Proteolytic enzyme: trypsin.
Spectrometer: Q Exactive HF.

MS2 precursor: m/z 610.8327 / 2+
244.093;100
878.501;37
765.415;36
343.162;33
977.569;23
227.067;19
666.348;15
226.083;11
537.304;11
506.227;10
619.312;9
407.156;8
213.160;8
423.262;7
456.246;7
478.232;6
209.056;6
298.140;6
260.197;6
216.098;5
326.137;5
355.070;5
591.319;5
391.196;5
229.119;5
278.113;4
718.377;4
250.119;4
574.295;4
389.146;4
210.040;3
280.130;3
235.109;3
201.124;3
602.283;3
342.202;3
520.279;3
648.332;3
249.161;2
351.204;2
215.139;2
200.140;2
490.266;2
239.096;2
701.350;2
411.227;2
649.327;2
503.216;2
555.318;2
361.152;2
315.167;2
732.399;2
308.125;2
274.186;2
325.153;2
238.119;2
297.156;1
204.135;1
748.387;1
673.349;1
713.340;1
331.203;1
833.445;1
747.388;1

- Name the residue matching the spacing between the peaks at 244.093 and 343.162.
  The residue mass of valine (V) is 99.068, which matches the gap of 99.069.

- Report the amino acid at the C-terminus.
  Lysine (K)

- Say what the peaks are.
  201.124 is int(VE-CO), 213.160 is int(VI), 216.098 is a2, 226.083 is b2-H2O, 227.067 is b2-NH3, 229.119 is int(VE), 244.093 is b2, 250.119 is int(NY-CO), 260.197 is y2, 278.113 is int(NY), 315.167 is a3, 325.153 is b3-H2O, 326.137 is b3-NH3, 342.202 is int(IVE), 343.162 is b3, 389.146 is int(ENY-H2O), 391.196 is int(NYI), 407.156 is int(ENY), 423.262 is y3, 456.246 is b4, 506.227 is int(VENY), 520.279 is y4-NH3, 537.304 is y4, 555.318 is b5, 648.332 is y5-H2O, 649.327 is y5-NH3, 666.348 is y5, 748.387 is y6-NH3, 765.415 is y6, 878.501 is y7, 977.569 is y8

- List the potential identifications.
  DQVIVENYIK [99%]

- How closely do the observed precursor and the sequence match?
  The computed m/z is 610.8297; the error is therefore +4.9 ppm.